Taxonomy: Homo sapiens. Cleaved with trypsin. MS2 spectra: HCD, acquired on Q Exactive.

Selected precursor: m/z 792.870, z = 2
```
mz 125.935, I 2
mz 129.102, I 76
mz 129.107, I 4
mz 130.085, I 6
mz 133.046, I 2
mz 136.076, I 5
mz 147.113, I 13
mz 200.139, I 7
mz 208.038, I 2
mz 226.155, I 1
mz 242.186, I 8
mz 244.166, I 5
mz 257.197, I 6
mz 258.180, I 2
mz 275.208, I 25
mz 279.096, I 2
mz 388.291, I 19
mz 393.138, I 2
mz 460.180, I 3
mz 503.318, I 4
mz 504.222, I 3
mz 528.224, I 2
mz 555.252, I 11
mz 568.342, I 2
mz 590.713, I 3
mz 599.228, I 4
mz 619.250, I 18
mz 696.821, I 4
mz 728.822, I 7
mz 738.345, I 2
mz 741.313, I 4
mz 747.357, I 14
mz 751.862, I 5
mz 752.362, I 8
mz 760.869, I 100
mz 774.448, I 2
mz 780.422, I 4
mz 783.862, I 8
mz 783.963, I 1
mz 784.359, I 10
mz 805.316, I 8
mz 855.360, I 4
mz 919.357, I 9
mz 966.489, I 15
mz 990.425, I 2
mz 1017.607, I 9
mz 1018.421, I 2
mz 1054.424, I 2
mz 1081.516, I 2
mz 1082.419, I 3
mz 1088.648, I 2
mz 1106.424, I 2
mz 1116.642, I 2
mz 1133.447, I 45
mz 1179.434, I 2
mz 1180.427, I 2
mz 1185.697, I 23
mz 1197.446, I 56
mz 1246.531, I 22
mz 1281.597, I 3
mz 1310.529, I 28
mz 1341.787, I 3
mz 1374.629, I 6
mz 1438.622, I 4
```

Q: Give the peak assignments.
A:
147.113	y1 +K
275.208	y2 +K
388.291	y3 +I
503.318	y4 +D
780.422	y6 +NY
966.489	y8 +GE
1081.516	y9 +D
1281.597	y11 +AE
504.222	b4
619.250	b5 +D
805.316	b7 +GE
919.357	b8 +N
460.180	b8 2+
1082.419	b9 +Y
1197.446	b10 +D
599.228	b10 2+
1310.529	b11 +I
1438.622	b12 +K
129.102	y1-H2O
130.085	y1-NH3
257.197	y2-H2O
258.180	y2-NH3
555.252	b5-CH4SO
741.313	b7-CH4SO
855.360	b8-CH4SO
1018.421	b9-CH4SO
1133.447	b10-CH4SO
1179.434	b10-H2O
1180.427	b10-NH3
590.713	b10-NH3 2+
1246.531	b11-CH4SO
1374.629	b12-CH4SO
1054.424	a9
760.869	prec-CH4SO 2+
783.862	prec-H2O 2+
784.359	prec-NH3 2+
393.138	int(NYD)
136.076	immonium Y

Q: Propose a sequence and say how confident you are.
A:
* M[+15.9949]RAEDGENYDIKK | high, 99%

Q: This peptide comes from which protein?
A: Tubulin-specific chaperone A (TBCA, O75347), residues 40 to 52.

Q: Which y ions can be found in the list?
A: y1, y2, y3, y4, y6, y8, y9 and y11.